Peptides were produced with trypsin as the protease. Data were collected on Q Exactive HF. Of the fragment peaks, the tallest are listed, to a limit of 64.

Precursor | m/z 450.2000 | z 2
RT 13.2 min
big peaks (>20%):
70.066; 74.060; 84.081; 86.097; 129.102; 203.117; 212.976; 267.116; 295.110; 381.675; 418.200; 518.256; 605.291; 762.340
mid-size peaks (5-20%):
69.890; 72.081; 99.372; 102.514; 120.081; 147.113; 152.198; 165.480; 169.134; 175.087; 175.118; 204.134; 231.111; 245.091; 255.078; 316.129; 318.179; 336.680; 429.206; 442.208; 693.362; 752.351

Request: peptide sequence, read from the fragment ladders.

The neutral mass is 898.385 Da for the 2+ precursor at m/z 450.2000.

y series | from C-terminus | start H2O + H+ (19.018):
y1 147.113: +128.095 = K
y2 204.134: +57.021 = G
y3 318.179: +114.045 = N
y5 518.256: +200.077 = tentatively A + E, order unknown
y6 605.291: +87.035 = S
y7 752.351: +147.060 = F
MH+ minus the last y ion: 147.04 = M(+15.99)

These singly charged ions give only part of the sequence: M(+15.99)FS[200.077]NGK.

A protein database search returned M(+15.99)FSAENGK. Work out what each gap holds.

200.077 Da is AE, whose residues add up to 200.080.
Whole peptide: calculated 898.385 Da, measured 898.385.

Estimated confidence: very high, 99%
Annotated peaks: 84.081 [immonium K-NH3], 120.081 [immonium F], 129.102 [y(1)-H2O], 147.113 [y(1)], 204.134 [y(2)], 231.111 [b(2)-CH4SO], 267.116 [a(2)], 295.110 [b(2)], 318.179 [y(3)], 418.200 [precursor-CH4SO²⁺], 429.206 [y(4)-H2O], 518.256 [y(5)], 605.291 [y(6)], 752.351 [y(7)]